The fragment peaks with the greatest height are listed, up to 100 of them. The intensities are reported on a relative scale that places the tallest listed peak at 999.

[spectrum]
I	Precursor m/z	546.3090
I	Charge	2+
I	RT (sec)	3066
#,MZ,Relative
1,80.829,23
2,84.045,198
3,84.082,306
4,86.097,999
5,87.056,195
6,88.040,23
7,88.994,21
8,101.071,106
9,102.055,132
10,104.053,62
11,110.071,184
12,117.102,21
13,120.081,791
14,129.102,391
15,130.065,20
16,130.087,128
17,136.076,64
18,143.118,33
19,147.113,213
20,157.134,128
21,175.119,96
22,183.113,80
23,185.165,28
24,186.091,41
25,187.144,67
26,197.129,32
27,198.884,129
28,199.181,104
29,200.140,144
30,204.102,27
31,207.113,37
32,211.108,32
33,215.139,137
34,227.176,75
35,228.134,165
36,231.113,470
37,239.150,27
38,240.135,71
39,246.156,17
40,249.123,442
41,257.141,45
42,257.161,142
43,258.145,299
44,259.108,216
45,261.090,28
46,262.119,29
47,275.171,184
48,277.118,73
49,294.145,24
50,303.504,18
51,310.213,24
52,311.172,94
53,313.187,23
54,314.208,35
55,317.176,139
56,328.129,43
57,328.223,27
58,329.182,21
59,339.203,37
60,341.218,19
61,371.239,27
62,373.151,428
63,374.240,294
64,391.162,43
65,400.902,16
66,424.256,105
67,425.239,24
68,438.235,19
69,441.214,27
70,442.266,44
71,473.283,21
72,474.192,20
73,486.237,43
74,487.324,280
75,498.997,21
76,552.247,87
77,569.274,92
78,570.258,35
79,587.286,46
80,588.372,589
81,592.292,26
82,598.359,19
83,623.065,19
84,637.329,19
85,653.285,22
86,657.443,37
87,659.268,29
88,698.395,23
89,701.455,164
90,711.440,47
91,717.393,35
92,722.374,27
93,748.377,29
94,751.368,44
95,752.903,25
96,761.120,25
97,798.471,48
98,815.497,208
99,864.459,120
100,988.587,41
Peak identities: 84.05 Imm-E-18, 84.08 Imm-K-17, 86.10 Imm-L/I, 87.06 Imm-N, 101.07 Imm-Q, 102.06 a1, 120.08 Imm-F, 129.10 y1-18, 130.09 y1-17, 147.11 y1, 187.14 internal LT-28, 197.13 internal LT-18, 200.14 internal NL-28, 215.14 internal LT, 228.13 internal NL, 249.12 a2, 257.16 y2-18, 258.15 y2-17, 259.11 b2-18, 262.12 internal FN, 275.17 y2, 277.12 b2, 310.21 internal LTL-18, 311.17 internal NLT-18, 314.21 internal TLV, 328.22 internal LTL, 329.18 internal NLT, 341.22 internal LVQ, 373.15 b3-18, 374.24 y3, 391.16 b3, 442.27 internal NLTL, 486.24 b4-18, 487.32 y4, 587.29 b5-18, 588.37 y5, 701.46 y6, 798.47 y7-17, 815.50 y7
Ranking:
  EFNLTLVQK [99%]
Molecular formula: C50H82N12O15
Monoisotopic mass: 1090.6023 Da
Backbone bonds with an ion: 7 of 8
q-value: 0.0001
Source protein: Immunoglobulin-binding protein 1 (A0A5K4F7N6)
Protein's organism: Schistosoma mansoni
Observed mass: 1090.603 Da
Order taken from the database: E1-F2

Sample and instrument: Biological source: Schistosoma mansoni. The sample: material: esophageal fragment; time: adult, 45 days after mouse infection. Enzyme used for proteolysis: trypsin.